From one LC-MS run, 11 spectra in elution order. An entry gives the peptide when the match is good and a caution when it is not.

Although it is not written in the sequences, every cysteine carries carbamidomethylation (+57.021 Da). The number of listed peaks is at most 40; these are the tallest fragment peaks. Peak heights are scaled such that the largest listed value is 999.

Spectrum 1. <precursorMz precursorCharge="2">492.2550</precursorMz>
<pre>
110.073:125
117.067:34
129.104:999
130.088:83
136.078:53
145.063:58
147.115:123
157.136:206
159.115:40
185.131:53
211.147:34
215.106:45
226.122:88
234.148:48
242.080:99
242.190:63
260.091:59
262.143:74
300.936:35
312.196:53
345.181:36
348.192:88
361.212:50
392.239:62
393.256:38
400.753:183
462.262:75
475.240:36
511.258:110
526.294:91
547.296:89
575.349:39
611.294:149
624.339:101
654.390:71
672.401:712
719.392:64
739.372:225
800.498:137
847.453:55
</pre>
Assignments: 117.067 a2, 129.104 y1-H2O, 130.088 y1-NH3, 136.078 Y immonium, 145.063 b2, 147.115 y1, 226.122 b3-H2O, 234.148 y2, 348.192 y3, 511.258 y4, 624.339 y5, 739.372 y6
ID: GSVDLYNSK via the M+1 peak - 0.99

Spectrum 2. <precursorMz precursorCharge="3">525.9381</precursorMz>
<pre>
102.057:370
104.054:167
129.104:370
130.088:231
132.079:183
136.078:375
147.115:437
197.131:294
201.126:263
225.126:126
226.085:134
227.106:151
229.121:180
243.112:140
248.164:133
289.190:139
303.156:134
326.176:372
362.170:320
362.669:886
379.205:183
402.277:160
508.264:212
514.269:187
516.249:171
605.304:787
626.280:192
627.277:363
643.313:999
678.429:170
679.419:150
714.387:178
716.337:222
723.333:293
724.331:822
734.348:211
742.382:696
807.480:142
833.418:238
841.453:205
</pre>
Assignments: 102.057 E immonium, 104.054 M immonium, 129.104 y1-H2O, 130.088 y1-NH3, 147.115 y1, 201.126 int ID-CO, 227.106 int EP, 229.121 int ID, 248.164 y2, 303.156 y5^2, 326.176 int VEP, 379.205 y3, 514.269 b4, 605.304 y5, 643.313 b5, 714.387 a6, 716.337 y6-H2O, 734.348 y6, 742.382 b6, 833.418 y7, 841.453 b7
ID: RIDEEVVEPEMTK via the M+1 peak - 0.99

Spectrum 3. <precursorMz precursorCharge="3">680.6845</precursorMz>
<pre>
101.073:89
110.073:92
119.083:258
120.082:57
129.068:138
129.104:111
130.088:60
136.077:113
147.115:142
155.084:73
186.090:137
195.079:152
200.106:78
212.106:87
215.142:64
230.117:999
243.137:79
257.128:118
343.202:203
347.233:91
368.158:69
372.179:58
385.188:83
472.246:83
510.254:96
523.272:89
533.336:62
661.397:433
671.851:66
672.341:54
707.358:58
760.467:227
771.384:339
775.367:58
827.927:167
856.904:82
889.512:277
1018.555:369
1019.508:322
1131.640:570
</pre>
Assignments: 101.073 a2, 110.073 H immonium, 120.082 F immonium, 129.068 b2, 129.104 y1-H2O, 130.088 y1-NH3, 147.115 y1, 186.090 int GAG, 200.106 b3, 212.106 int AGT-H2O, 230.117 int AGT, 257.128 b4, 368.158 b5-NH3, 385.188 b5, 510.254 y8^2, 707.358 y12^2, 771.384 y14^2, 827.927 y15^2, 1019.508 y8
ID: AGAGQIGAGTVHPPIECFEK via the M+1 peak - 0.90

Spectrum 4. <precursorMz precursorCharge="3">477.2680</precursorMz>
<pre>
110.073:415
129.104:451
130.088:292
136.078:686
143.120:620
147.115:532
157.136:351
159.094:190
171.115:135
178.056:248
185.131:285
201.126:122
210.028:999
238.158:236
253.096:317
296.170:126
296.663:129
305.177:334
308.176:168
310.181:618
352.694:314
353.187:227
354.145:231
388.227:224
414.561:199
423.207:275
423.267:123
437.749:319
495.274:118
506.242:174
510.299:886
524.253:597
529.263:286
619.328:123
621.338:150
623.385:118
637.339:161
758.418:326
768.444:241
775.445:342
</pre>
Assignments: 110.073 H immonium, 129.104 y1-H2O, 130.088 y1-NH3, 136.078 Y immonium, 143.120 a2, 147.115 y1, 171.115 b2, 201.126 int LS, 253.096 int HD, 308.176 b3, 310.181 y2, 354.145 int HDT, 388.227 y7-H2O^2, 423.207 b4, 423.267 y3, 506.242 b5-H2O, 510.299 y4, 524.253 b5, 619.328 b6-H2O, 621.338 y11-H2O^2, 623.385 y5, 637.339 b6, 775.445 y7-H2O
ID: AVHDTLST[Dehydrated]ISLYK - 0.50 / AVHDTLS[Dehydrated]TISLYK - 0.35
The doubt is over which residue is modified.

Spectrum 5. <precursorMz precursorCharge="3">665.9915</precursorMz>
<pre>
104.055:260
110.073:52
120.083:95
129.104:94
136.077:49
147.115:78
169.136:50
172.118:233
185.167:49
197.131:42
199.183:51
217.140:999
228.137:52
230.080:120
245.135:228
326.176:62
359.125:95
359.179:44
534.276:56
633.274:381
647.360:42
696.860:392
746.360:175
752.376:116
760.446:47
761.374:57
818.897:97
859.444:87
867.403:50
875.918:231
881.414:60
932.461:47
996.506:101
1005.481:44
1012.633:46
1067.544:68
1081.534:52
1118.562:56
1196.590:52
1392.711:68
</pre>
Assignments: 104.055 M immonium, 110.073 H immonium, 129.104 y1-H2O, 147.115 y1, 169.136 int PV-CO, 197.131 int PV, 217.140 a2, 228.137 int LN, 230.080 int ND, 245.135 b2, 326.176 int EPV, 359.125 int NDE, 359.179 b3, 534.276 y10^2, 633.274 y6, 647.360 int PVEAHI, 696.860 y13^2, 746.360 y7, 752.376 y14-H2O^2, 761.374 y14^2, 818.897 y15^2, 859.444 y8, 875.918 y16^2, 932.461 y17^2, 996.506 y9, 1067.544 y10, 1196.590 y11, 1392.711 y13
ID: MLNDEPVEAHILPCGGDK via the M+1 peak - 0.99

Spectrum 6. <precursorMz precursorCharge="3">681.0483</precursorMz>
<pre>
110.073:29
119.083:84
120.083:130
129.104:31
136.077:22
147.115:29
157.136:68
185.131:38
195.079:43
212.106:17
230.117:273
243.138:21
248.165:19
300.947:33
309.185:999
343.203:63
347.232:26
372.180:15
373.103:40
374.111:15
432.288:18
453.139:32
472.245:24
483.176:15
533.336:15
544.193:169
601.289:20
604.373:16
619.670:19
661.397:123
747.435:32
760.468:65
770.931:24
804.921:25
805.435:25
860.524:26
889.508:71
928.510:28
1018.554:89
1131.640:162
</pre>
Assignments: 110.073 H immonium, 129.104 y1-H2O, 147.115 y1, 157.136 a2, 185.131 b2, 248.165 y2, 432.288 y4, 747.435 y7, 770.931 y14^2, 804.921 b15^2, 860.524 y8, 928.510 y17^2
ID: AIESVKNDVSHLSIDIATK via the M+1 peak - 0.90

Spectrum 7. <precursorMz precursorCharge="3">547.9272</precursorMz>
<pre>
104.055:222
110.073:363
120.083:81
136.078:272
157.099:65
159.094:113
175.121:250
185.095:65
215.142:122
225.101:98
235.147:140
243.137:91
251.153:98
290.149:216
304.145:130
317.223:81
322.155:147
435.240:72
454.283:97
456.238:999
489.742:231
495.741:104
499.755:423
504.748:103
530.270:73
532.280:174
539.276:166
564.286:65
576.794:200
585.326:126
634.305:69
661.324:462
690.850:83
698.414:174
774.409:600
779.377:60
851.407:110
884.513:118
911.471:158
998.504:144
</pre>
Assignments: 104.055 M immonium, 110.073 H immonium, 136.078 Y immonium, 317.223 y3, 454.283 y4, 585.326 y5, 698.414 y6, 884.513 y8
ID: MN[Deamidated]NM[Oxidation]SYSVLMHGLK - 0.35 / M[Oxidation]NN[Deamidated]MSYSVLMHGLK - 0.25 / MNN[Deamidated]M[Oxidation]SYSVLMHGLK - 0.20
The doubt is over which residue is modified.

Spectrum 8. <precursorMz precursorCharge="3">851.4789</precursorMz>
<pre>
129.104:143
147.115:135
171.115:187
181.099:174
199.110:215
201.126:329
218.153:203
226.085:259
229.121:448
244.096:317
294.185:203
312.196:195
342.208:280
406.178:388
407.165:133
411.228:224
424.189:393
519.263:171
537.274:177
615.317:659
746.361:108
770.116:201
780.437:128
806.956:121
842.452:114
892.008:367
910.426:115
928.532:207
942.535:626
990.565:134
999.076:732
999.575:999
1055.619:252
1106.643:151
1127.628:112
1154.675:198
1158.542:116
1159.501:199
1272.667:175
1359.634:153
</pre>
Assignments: 129.104 y1-H2O, 147.115 y1, 171.115 int GI, 181.099 int PT-H2O, 199.110 int PT, 201.126 y2-NH3, 218.153 y2, 226.085 b2-H2O, 244.096 b2, 294.185 int PTI-H2O, 312.196 int PTI, 424.189 b4-H2O, 537.274 b5-H2O, 770.116 y21^3, 780.437 y7, 806.956 y14^2, 892.008 y16^2, 942.535 y17^2, 990.565 y18-NH3^2, 999.076 y18^2, 999.575 y18^2 iso1, 1055.619 y19^2, 1154.675 y21^2
ID: ENPTILTGINLINHQITYQAVAK via the M+1 peak - 0.90

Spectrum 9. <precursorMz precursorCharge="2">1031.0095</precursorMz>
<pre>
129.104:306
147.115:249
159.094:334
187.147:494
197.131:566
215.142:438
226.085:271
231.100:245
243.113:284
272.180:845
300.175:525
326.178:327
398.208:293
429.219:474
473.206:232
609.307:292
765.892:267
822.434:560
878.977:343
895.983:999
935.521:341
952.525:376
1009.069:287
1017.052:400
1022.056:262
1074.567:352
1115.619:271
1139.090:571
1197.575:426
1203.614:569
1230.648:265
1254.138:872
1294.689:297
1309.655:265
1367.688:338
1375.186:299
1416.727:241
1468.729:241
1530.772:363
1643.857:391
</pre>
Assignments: 129.104 y1-H2O, 147.115 y1, 159.094 W immonium, 272.180 a2, 300.175 b2, 429.219 b3, 609.307 y5, 1197.575 y10, 1367.688 y12, 1468.729 y13
ID: WLEYTGLSQEMLNNFSK via the M+1 peak - 0.90

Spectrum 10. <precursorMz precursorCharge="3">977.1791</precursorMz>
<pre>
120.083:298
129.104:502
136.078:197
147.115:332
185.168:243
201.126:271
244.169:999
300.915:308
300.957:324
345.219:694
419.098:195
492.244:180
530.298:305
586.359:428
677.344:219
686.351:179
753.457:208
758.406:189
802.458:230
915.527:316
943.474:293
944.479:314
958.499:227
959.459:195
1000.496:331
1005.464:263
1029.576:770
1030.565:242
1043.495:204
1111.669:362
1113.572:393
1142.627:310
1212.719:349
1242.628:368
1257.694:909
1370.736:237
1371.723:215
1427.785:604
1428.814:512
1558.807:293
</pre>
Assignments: 129.104 y1-H2O, 147.115 y1, 201.126 int TV, 244.169 y2, 345.219 y3, 492.244 b10-NH3^2, 530.298 b5, 586.359 y6, 677.344 b13-NH3^2, 758.406 b7, 915.527 y9, 943.474 b9, 944.479 b9 iso1, 1000.496 b10, 1029.576 y10, 1113.572 b11, 1142.627 y11, 1242.628 b12, 1257.694 y12, 1370.736 y13, 1427.785 y14, 1558.807 y15
ID: KTVNSPMNAGLEQMGIDLNDTLGALTPK via the M+1 peak - 0.98

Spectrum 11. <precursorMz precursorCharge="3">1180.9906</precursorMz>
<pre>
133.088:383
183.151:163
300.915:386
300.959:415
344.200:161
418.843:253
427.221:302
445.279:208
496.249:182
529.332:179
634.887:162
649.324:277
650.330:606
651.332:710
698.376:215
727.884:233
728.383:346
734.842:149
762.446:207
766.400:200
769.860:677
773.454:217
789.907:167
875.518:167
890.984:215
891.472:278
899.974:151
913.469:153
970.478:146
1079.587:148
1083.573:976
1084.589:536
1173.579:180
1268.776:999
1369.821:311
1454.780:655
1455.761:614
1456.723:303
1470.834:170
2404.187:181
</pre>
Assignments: 427.221 int PLTD, 445.279 y4, 634.887 y12^2, 766.400 b7, 773.454 y7, 789.907 b15-H2O^2, 890.984 b17^2, 913.469 b8, 970.478 b9, 1083.573 b10, 1268.776 y12, 1369.821 y13, 1470.834 y14
ID: SLQHSVNFGIPLTDSIAMASTTPATILNLTQLGK via the M+1 peak - 0.60

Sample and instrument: The sample: material: bacterial cells; medium: meat simulation medium; time: exponential growth phase. Enzyme: trypsin. The spectra come from Q Exactive HF-X, and fragmentation was by HCD.